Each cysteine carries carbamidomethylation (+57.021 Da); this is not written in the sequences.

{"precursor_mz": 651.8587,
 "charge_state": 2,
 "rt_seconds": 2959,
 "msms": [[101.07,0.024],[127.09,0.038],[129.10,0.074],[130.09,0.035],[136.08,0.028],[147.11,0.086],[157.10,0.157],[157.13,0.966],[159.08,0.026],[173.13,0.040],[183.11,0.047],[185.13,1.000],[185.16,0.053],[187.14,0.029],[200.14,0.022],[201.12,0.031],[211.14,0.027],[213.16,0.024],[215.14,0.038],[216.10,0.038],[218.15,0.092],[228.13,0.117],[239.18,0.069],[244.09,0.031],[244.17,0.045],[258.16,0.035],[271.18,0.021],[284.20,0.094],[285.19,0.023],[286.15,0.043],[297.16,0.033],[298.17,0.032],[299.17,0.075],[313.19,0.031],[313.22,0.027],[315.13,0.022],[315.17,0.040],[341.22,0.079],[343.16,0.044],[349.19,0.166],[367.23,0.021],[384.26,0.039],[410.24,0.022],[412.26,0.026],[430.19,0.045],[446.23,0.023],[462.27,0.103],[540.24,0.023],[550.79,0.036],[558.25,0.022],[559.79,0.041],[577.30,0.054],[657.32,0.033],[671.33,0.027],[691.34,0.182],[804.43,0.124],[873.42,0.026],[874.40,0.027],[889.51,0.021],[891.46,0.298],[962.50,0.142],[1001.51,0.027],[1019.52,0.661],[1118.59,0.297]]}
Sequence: AIVGASLNDIMAK
ID confidence: almost certain
Backbone bonds with an ion: 11 of 12 | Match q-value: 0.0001 | Taxon: Psylliodes chrysocephalus | Measured neutral mass: 1301.703 Da | Order not shown by the fragments: A1-I2
Fragment annotation: {"147.11": "y1", "218.15": "y2", "349.19": "y3", "462.27": "y4", "577.30": "y5", "691.34": "y6", "804.43": "y7", "891.46": "y8", "446.23": "y8(2+)", "962.50": "y9", "1019.52": "y10", "1118.59": "y11", "559.79": "y11(2+)", "185.13": "b2", "284.20": "b3", "341.22": "b4", "412.26": "b5", "129.10": "y1-H2O", "130.09": "y1-NH3", "200.14": "y2-H2O", "201.12": "y2-NH3", "1001.51": "y10-H2O", "550.79": "y11-H2O(2+)", "157.13": "a2", "313.22": "a4", "384.26": "a5", "157.10": "int VG", "159.08": "int AS", "185.16": "int IV-CO", "213.16": "int IV", "216.10": "int GAS", "228.13": "int LN", "297.16": "int SLN-H2O", "315.17": "int SLN", "343.16": "int LND", "430.19": "int SLND"}

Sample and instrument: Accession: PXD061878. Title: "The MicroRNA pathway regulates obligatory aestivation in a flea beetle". Sample from Psylliodes chrysocephalus. Experimental condition: material: whole body, adult females (pool of 4). Digestion of the proteins employed trypsin. Run on Q Exactive, fragmented with HCD.